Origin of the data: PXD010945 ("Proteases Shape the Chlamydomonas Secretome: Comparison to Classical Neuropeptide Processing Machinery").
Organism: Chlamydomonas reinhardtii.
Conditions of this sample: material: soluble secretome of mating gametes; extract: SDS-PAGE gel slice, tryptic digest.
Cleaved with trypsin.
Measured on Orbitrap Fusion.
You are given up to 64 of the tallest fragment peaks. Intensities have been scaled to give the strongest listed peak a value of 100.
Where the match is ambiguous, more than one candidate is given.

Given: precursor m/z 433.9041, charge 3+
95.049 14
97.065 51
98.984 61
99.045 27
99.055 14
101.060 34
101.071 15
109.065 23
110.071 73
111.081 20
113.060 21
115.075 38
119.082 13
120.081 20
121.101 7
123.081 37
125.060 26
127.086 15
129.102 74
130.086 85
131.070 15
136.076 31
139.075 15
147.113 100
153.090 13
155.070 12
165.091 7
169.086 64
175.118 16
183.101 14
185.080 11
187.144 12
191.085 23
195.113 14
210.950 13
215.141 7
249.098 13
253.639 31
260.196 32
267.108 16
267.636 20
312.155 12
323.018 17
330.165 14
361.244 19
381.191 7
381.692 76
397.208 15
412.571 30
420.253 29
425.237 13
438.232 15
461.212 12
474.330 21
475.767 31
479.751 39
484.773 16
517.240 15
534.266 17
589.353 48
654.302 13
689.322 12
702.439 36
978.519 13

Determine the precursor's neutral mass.
The m/z less the proton mass (1.00728), all multiplied by 3, is 1298.690 Da.

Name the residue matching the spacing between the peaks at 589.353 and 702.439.
That is a gap of 113.086, so it matches leucine or isoleucine (L/I) (residue mass 113.084).

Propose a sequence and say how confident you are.
  M(+15.99)ALEHLDLTIK (0.99)

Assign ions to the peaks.
m/z 147.113: y1
m/z 130.086: y1-17
m/z 129.102: y1-18
m/z 110.071: immonium H
m/z 589.353: y5
m/z 702.439: y6
m/z 260.196: y2
m/z 475.767: y8-18^2+
m/z 412.571: parent-64^3+
m/z 420.253: y7^2+
m/z 191.085: a2
m/z 474.330: y4
m/z 361.244: y3
m/z 534.266: b5-64
m/z 484.773: y8^2+
m/z 397.208: b4-64
m/z 330.165: internal-DLT
m/z 312.155: internal-DLT-18

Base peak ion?
Ion y1 is the peak at m/z 147.113: the last residue (K), charge 1+.